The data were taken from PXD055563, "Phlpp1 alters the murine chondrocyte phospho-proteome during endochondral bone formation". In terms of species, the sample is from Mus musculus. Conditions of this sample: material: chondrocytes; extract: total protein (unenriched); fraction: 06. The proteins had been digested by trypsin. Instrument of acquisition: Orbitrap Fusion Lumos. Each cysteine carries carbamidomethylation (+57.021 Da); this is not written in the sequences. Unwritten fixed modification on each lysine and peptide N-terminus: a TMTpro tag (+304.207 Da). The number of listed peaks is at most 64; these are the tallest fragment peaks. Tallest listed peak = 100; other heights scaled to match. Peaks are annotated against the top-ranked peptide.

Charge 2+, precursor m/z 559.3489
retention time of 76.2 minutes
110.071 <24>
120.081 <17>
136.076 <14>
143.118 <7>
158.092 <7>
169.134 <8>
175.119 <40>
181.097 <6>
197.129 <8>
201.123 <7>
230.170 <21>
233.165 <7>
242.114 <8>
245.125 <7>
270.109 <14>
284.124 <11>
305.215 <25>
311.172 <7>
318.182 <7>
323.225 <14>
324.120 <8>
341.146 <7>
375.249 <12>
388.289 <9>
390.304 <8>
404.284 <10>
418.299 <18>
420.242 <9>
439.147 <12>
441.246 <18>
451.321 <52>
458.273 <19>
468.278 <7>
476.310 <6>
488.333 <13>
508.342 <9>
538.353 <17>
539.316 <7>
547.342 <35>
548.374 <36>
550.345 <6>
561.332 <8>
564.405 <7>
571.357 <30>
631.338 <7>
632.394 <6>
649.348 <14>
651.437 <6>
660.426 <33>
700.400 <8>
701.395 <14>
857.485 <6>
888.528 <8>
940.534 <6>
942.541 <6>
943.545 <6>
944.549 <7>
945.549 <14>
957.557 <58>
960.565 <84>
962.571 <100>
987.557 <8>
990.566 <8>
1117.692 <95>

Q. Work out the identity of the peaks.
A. 158.09 y1-NH3, 175.12 y1, 245.13 y2-NH3, 305.22 cleaved tag, 390.30 a1, 418.30 b1, 441.25 y4-NH3, 458.27 y4, 547.34 b2, 550.35 prec-H2O++, 571.36 y5, 660.43 b3, 700.40 y6, 1117.69 prec

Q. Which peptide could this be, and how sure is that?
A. LEIPVSR (high)

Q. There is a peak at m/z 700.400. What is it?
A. The peak at m/z 700.400 is the ion y6, which here means the last 6 residues (EIPVSR), charge 1+.

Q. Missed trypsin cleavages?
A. Zero.

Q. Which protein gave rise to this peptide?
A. Tight junction-associated protein 1 (Tjap1, Q9DCD5), residues 23 to 29.

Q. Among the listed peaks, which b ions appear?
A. b1, b2 and b3.